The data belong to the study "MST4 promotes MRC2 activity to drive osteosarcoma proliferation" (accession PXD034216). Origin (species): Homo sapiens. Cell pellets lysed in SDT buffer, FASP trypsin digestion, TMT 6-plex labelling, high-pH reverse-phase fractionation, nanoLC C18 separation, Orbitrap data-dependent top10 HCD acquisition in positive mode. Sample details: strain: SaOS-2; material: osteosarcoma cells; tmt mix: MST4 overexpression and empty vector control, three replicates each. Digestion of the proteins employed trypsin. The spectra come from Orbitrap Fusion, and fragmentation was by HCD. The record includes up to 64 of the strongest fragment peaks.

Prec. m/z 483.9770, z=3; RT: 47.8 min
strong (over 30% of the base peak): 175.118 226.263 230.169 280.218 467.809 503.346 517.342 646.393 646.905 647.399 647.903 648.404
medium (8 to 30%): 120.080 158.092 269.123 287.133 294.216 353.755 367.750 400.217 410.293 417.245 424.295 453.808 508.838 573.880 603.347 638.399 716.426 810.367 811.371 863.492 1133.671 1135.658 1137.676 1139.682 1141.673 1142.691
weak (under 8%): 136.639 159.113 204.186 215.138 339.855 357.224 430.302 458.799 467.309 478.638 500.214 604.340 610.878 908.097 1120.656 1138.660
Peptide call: [+229.1629]-K[+229.1629]FLSVLER
How sure: 0.99
Modifications: a TMT 6/10/11-plex tag on the N-terminus and a TMT 6/10/11-plex tag on K1; Elemental formula: C62[13C]8H118N14[15N]2O16; Mass error: -2.0 ppm; Share of listed intensity explained: 44%; Source protein: Epoxide hydrolase 1 (EPHX1, P07099); Protein's organism: Homo sapiens; Measured neutral mass: 1448.909 Da
Marked peaks: 175.118: y1 | 467.809: b4++ | 517.342: b5++ | 230.169: cleaved tag | 424.295: b3++ | 603.347: y5 | 863.492: y7 | 367.750: b2++ | 638.399: b7++ | 294.216: b1++ | 716.426: y6 | 158.092: y1-NH3 | 573.880: b6++ | 120.080: imm. F | 508.838: b5-NH3++ | 287.133: y2-NH3 | 417.245: y3 | 400.217: y3-NH3 | 458.799: b4-H2O++